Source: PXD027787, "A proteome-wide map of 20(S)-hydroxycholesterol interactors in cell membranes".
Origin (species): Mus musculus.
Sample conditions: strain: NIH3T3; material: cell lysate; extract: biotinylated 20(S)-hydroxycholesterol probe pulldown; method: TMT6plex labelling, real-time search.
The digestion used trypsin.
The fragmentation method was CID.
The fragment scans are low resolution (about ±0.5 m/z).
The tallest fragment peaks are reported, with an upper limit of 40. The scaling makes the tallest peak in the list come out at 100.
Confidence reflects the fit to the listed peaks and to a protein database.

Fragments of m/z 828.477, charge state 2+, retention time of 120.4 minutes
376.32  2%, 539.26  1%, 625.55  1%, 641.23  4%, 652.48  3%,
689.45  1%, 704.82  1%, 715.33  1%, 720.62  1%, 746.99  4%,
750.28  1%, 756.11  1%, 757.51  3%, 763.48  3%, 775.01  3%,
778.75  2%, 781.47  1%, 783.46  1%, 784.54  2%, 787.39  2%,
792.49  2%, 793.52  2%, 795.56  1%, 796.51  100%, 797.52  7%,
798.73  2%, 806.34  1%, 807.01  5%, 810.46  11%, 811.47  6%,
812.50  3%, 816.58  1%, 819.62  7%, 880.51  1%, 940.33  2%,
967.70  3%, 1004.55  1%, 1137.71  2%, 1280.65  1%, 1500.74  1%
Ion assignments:
y1 +K[TMT6plex]	376.32
y3 +LY	652.48
y4 +E	781.47
y6 +SV	967.70
y8 +GI	1137.71
b5	689.45
b8 +SVE	1004.55
y4-H2O	763.48
precursor-H2O 2+	819.62
Interpretation: [TMT6plex]-M[Oxidation]AAGISVELYK[TMT6plex] 90%
Molecular formula: C69[13C]8H128N14[15N]2O21S | Intensity explained: 12% | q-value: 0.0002 | From protein: Retinoid-inducible serine carboxypeptidase (Scpep1, Q920A5) | Residues: 172-182 | Taxon: Mus musculus | Observed mass: 1654.939 Da